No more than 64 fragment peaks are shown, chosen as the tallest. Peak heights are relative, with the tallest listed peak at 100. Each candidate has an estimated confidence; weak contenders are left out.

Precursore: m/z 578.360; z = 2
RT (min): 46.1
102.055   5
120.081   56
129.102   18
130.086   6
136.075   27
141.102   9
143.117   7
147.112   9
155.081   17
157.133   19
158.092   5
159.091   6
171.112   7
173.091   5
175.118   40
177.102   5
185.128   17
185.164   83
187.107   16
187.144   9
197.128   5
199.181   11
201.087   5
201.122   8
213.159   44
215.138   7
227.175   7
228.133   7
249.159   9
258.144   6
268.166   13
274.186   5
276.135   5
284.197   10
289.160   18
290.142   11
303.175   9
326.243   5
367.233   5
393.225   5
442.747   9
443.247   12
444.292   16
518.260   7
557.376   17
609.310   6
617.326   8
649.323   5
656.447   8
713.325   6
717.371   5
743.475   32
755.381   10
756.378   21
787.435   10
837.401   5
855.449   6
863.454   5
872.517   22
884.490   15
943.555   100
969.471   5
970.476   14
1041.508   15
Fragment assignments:
y1	175.12
y2	274.19
y4	444.29
y5	557.38
y6	656.45
y7	743.48
y8	872.52
y9	943.56
b2	213.16
b3	284.20
y1-NH3	158.09
a2	185.16
internal-LG-CO	143.12
internal-IA-CO	157.13
internal-LG	171.11
internal-AE-CO	173.09
internal-IA	185.13
internal-SV	187.11
internal-AE	201.09
immonium E	102.06
Proposed sequence: VIAESVLGIVR (99%)
Mods: none
Molecular formula: C52H94N14O15
Theoretical neutral mass: 1154.7023 Da
Explained intensity: 50%
Bonds covered: 8 of 10
Precursor neutral mass: 1154.705 Da
Stretches of unproven order: V1-I2, G8-I9

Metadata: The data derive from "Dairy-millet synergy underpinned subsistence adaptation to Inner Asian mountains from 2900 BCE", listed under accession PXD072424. Sample details: organism: Homo sapiens; material: dental calculus; extract: EDTA demineralization, FASP tryptic digest. Proteolytic enzyme: trypsin. Which instrument? Q Exactive HF.